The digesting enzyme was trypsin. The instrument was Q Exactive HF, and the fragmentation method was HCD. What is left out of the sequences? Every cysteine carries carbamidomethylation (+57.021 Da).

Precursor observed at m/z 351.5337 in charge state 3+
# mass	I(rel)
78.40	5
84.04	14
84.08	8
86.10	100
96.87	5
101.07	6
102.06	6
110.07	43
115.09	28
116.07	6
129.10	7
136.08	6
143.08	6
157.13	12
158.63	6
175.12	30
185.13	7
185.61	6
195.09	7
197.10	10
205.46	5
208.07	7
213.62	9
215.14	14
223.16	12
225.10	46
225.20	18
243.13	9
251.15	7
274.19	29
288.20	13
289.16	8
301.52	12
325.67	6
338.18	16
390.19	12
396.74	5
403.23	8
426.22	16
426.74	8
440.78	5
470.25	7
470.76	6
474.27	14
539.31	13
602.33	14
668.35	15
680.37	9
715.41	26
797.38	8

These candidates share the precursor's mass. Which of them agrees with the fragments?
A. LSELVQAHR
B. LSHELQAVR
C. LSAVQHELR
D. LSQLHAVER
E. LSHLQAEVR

The answer is E. Matched b and y ions by option: 3 for A, 6 for B, 4 for C, 5 for D and 9 for E.

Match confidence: confident
Assignments:
imm. E-H2O	84.04
imm. L/I	86.10
imm. Q	101.07
imm. E	102.06
imm. H	110.07
y1	175.12
internal SH-CO	197.10
internal HL-CO	223.16
internal SH	225.10
internal HL	251.15
y2	274.19
b3	338.18
y3	403.23
y7^2	426.74
y8^2	470.25
y4	474.27
y5	602.33
y6	715.41